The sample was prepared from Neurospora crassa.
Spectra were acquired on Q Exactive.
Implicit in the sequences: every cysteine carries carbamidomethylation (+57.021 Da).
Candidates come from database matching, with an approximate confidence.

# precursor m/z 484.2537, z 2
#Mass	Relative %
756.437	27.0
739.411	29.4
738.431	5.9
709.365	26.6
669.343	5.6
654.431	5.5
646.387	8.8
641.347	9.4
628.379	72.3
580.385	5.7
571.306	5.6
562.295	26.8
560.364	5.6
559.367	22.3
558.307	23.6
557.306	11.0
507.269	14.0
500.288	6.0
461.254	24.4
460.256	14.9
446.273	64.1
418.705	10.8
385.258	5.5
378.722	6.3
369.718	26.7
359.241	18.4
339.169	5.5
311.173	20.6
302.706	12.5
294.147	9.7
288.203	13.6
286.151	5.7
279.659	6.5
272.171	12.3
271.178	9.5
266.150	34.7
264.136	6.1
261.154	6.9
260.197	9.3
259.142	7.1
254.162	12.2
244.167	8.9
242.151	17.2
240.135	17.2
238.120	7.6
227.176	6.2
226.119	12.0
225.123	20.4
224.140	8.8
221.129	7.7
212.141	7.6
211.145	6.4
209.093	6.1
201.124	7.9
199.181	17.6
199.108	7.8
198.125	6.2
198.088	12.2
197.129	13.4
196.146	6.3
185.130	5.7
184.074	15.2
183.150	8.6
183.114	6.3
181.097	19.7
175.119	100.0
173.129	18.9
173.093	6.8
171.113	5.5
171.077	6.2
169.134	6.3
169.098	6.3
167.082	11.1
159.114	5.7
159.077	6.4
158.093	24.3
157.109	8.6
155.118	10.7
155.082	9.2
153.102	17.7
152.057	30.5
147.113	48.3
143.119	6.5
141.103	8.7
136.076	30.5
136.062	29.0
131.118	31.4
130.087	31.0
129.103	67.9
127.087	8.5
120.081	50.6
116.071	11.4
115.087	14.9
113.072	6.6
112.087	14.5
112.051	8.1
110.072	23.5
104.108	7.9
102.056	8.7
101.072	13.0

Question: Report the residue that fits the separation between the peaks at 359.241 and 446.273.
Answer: The step is 87.032; serine (S) has residue mass 87.032 and matches it.

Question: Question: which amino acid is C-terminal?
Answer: Arginine, symbol R.

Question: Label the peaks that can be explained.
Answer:
m/z 175.119: y1
m/z 628.379: y6-H3PO4
m/z 446.273: y4
m/z 756.437: y7-H3PO4
m/z 158.093: y1-NH3
m/z 311.173: b3-H3PO4
m/z 225.123: b2-NH3
m/z 359.241: y3
m/z 242.151: b2
m/z 112.087: imm(R-NH3)
m/z 288.203: y2
m/z 101.072: imm(Q)
m/z 418.705: y7-H2O++
m/z 271.178: y2-NH3
m/z 224.140: b2-H2O
m/z 157.109: y1-H2O
m/z 378.722: y7-H3PO4++

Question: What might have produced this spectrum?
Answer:
- IQS(ph)ISALR: very high, 99%

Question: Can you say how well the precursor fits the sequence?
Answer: The calculated m/z is 484.2522, so the error is +3.0 ppm.

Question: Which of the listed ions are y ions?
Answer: y1, y2, y3 and y4.